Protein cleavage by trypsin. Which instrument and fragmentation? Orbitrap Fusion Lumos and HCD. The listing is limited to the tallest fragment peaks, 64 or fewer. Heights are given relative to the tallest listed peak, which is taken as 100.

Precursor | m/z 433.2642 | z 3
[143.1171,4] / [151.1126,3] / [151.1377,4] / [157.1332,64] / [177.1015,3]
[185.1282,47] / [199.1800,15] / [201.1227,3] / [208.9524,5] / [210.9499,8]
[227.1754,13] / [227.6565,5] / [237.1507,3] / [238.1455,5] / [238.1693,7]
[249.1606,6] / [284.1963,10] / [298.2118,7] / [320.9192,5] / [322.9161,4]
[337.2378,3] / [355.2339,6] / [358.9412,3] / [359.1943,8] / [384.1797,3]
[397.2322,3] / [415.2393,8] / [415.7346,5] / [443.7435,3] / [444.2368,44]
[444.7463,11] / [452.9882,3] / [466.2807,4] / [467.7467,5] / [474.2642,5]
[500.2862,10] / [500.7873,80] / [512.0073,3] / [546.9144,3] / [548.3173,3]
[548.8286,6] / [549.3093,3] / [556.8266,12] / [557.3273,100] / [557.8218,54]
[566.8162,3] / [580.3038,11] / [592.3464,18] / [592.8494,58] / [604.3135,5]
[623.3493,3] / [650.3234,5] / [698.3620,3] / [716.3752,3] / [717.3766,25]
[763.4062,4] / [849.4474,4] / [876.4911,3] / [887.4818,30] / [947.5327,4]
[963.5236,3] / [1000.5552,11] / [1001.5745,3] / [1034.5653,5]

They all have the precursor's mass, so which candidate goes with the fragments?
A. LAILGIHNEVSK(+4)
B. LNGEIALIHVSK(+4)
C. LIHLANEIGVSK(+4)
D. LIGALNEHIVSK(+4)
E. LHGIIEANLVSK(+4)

Selected: A, LAILGIHNEVSK(+4).

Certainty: 99%
Fragment ions:
151.1377	y1
238.1693	y2
337.2378	y3
466.2807	y4
717.3766	y6
359.1943	y6²⁺
415.7346	y7²⁺
887.4818	y8
500.7873	y9²⁺
557.3273	y10²⁺
592.8494	y11²⁺
185.1282	b2
298.2118	b3
157.1332	a2
199.1800	int IL-CO
227.1754	int IL
284.1963	int ILG
355.2339	int AILG